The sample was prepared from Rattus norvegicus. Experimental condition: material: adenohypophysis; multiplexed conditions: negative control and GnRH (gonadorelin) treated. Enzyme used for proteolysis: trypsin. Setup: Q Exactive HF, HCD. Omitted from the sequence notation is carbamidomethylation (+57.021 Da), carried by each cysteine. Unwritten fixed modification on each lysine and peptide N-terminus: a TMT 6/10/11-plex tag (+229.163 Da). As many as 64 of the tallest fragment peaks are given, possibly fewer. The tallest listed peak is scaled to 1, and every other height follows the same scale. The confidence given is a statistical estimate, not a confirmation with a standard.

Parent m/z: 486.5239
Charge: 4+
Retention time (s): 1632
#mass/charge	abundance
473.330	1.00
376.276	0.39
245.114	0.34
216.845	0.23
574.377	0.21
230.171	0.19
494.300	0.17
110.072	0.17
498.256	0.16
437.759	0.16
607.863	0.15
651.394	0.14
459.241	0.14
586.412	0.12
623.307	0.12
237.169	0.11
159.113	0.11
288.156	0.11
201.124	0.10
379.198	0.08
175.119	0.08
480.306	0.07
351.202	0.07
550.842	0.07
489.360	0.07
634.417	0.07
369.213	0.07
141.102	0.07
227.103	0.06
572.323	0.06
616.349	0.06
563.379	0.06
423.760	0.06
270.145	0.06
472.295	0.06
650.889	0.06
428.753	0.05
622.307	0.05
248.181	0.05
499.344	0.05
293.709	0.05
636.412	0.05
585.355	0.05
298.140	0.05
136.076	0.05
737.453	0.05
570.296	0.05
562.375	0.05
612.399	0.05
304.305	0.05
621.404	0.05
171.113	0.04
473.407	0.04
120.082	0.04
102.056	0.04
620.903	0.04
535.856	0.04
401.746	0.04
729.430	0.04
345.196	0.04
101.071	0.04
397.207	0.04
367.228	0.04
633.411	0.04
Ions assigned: y1 +K (376.276) | y2 +L (489.360) | y3 +P (586.412) | y3^2 (293.709) | b1 +H (367.228) | b8^2 (570.296) | imm E (102.056) | imm H (110.072) | whole tag (230.171)
Rank 1: HLVESTNEM[Oxidation]APLK
ID confidence: good, 90%
Modified residues: oxidation on M9
Molecular formula: C79[13C]8H145N19[15N]2O26S
Calculated monoisotopic mass: 1942.0599 Da
Precursor mass error: +3.4 ppm
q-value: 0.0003
Precursor neutral mass: 1942.066 Da
Order not fixed by the main ion series: L2-E8, M9-A10